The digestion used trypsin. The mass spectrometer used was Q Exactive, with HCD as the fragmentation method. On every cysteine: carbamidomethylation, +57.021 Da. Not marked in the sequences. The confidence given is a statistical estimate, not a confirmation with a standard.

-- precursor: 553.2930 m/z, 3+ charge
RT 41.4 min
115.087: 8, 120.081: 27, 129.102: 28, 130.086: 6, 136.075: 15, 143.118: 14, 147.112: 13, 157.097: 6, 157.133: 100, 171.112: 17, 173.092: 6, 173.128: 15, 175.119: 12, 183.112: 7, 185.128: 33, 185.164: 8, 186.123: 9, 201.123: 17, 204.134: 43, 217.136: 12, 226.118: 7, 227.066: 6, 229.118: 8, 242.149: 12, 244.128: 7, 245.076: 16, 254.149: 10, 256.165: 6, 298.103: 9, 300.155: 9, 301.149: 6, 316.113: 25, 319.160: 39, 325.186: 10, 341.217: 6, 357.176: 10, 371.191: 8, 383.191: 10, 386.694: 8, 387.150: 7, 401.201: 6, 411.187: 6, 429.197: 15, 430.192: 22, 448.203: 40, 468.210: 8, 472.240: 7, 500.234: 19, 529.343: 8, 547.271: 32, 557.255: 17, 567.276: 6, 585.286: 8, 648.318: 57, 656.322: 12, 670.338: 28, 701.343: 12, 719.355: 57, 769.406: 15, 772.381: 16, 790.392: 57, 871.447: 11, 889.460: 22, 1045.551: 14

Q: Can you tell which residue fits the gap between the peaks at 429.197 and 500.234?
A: The interval measures 71.037 and matches alanine (A), residue mass 71.037.

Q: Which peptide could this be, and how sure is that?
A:
1. AIEDAIGVVAATVEDGK - confident

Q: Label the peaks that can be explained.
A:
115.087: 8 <none>, 120.081: 27 <none>, 129.102: 28 <y1-H2O+>, 130.086: 6 <y1-NH3+>, 136.075: 15 <none>, 143.118: 14 <int IG-CO>, 147.112: 13 <y1+>, 157.097: 6 <int GV>, 157.133: 100 <a2+>, 171.112: 17 <int IG>, 173.092: 6 <int AT>, 173.128: 15 <int TV-CO>, 175.119: 12 <none>, 183.112: 7 <int TV-H2O>, 185.128: 33 <b2+>, 185.164: 8 <none>, 186.123: 9 <y2-H2O+>, 201.123: 17 <int TV>, 204.134: 43 <y2+>, 217.136: 12 <none>, 226.118: 7 <int AAT-H2O>, 227.066: 6 <int ED-H2O>, 229.118: 8 <int VE>, 242.149: 12 <int AIG>, 244.128: 7 <int AAT>, 245.076: 16 <int ED>, 254.149: 10 <none>, 256.165: 6 <int GVV>, 298.103: 9 <int EDA-H2O>, 300.155: 9 <int DAI>, 301.149: 6 <y3-H2O+>, 316.113: 25 <int EDA>, 319.160: 39 <y3+>, 325.186: 10 <none>, 341.217: 6 <int AIGV>, 357.176: 10 <int DAIG>, 371.191: 8 <none>, 383.191: 10 <none>, 386.694: 8 <y8-H2O++>, 387.150: 7 <none>, 401.201: 6 <a4+>, 411.187: 6 <b4-H2O+>, 429.197: 15 <b4+>, 430.192: 22 <y4-H2O+>, 448.203: 40 <y4+>, 468.210: 8 <none>, 472.240: 7 <a5+>, 500.234: 19 <b5+>, 529.343: 8 <none>, 547.271: 32 <y5+>, 557.255: 17 <none>, 567.276: 6 <none>, 585.286: 8 <none>, 648.318: 57 <y6+>, 656.322: 12 <none>, 670.338: 28 <b7+>, 701.343: 12 <y7-H2O+>, 719.355: 57 <y7+>, 769.406: 15 <b8+>, 772.381: 16 <y8-H2O+>, 790.392: 57 <y8+>, 871.447: 11 <y9-H2O+>, 889.460: 22 <y9+>, 1045.551: 14 <y11+>

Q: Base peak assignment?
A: m/z 157.133 is due to a2+, that is, the first 2 residues (AI), charge 1+, minus CO.